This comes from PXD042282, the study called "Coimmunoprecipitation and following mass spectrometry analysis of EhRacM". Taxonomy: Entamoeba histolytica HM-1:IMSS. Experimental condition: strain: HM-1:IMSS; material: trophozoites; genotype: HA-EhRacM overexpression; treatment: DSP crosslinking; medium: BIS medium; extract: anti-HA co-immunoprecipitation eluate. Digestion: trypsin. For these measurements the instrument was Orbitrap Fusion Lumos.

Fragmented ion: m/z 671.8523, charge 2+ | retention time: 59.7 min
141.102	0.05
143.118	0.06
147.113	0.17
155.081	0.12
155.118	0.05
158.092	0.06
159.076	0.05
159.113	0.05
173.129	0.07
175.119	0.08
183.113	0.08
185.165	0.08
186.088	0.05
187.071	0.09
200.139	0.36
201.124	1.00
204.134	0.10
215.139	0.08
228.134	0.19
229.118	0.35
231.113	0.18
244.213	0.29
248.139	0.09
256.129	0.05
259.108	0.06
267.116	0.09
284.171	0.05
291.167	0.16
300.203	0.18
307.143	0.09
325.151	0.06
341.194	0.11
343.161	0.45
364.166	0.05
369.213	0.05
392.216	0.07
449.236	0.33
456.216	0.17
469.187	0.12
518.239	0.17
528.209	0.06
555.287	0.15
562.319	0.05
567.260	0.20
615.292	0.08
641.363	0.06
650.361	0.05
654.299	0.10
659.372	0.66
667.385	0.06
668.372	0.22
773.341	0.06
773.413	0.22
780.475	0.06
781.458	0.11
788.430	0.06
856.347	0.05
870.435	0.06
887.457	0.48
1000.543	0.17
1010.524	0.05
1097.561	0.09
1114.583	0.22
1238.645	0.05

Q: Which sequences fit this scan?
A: DINLNNPLGTSGK
How sure: 99%

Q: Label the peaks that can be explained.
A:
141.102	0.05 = none
143.118	0.06 = none
147.113	0.17 = y_1
155.081	0.12 = none
155.118	0.05 = none
158.092	0.06 = none
159.076	0.05 = internal-GT
159.113	0.05 = none
173.129	0.07 = none
175.119	0.08 = none
183.113	0.08 = none
185.165	0.08 = none
186.088	0.05 = none
187.071	0.09 = none
200.139	0.36 = internal-IN-CO
201.124	1.00 = a_2
204.134	0.10 = y_2
215.139	0.08 = none
228.134	0.19 = internal-IN
229.118	0.35 = b_2
231.113	0.18 = none
244.213	0.29 = none
248.139	0.09 = none
256.129	0.05 = none
259.108	0.06 = none
267.116	0.09 = none
284.171	0.05 = none
291.167	0.16 = y_3
300.203	0.18 = none
307.143	0.09 = none
325.151	0.06 = b_3-H2O
341.194	0.11 = none
343.161	0.45 = b_3
364.166	0.05 = none
369.213	0.05 = internal-PLGT
392.216	0.07 = y_4
449.236	0.33 = y_5
456.216	0.17 = none
469.187	0.12 = none
518.239	0.17 = none
528.209	0.06 = none
555.287	0.15 = none
562.319	0.05 = y_6
567.260	0.20 = none
615.292	0.08 = none
641.363	0.06 = y_7-H2O
650.361	0.05 = none
654.299	0.10 = none
659.372	0.66 = y_7
667.385	0.06 = none
668.372	0.22 = none
773.341	0.06 = none
773.413	0.22 = y_8
780.475	0.06 = none
781.458	0.11 = none
788.430	0.06 = none
856.347	0.05 = none
870.435	0.06 = y_9-NH3
887.457	0.48 = y_9
1000.543	0.17 = y_10
1010.524	0.05 = none
1097.561	0.09 = y_11-NH3
1114.583	0.22 = y_11
1238.645	0.05 = none